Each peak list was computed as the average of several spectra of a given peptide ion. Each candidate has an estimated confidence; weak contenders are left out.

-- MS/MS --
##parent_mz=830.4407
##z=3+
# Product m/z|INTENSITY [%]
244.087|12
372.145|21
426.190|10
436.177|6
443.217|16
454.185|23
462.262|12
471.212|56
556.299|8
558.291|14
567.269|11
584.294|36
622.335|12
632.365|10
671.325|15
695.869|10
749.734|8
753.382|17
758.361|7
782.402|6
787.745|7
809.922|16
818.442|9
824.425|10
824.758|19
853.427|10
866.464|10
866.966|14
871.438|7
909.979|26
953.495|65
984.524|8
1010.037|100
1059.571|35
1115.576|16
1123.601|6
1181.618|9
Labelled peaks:
| m/z | ion |
|---|---|
| 1010.037 | y18++ |
| 953.495 | y17++ |
| 471.212 | b5 |
| 584.294 | b6 |
| 1059.571 | y19++ |
| 909.979 | y16++ |
| 454.185 | b5-NH3 |
| 372.145 | b4 |
| 824.758 | prec-NH3+++ |
| 753.382 | y13++ |
| 809.922 | y14++ |
| 443.217 | a5 |
| 1115.576 | y10 |
| 671.325 | b7 |
| 558.291 | y10++ |
| 866.966 | y15++ isotope |
| 622.335 | y11++ |
| 462.262 | y4 |
| 244.087 | b3 |
| 567.269 | b6-NH3 |
| 695.869 | y12++ |
| 824.425 | prec-H2O+++ |
| 866.464 | y15++ |
| 853.427 | b9-H2O |
| 632.365 | y6 |
| 818.442 | y7 |
| 556.299 | a6 |
| 984.524 | b10 |
| 758.361 | b8 |
| 787.745 | y21+++ |
| 871.438 | b9 |
| 1123.601 | y20++ |
Best hit: GADQVLSSLLDFKPAEWGLPAFK (almost certain)
Modified residues: none
Molecular formula: C117H177N27O33
Calculated monoisotopic mass: 2488.3002 Da
Share of listed intensity explained: 94%
Backbone bonds with an ion: 15 of 22
Stretches of unproven order: G1-A2, P14-E16, G18-L19, P20-K23

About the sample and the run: Sample: Zea mays. Fragment ions were generated by CID.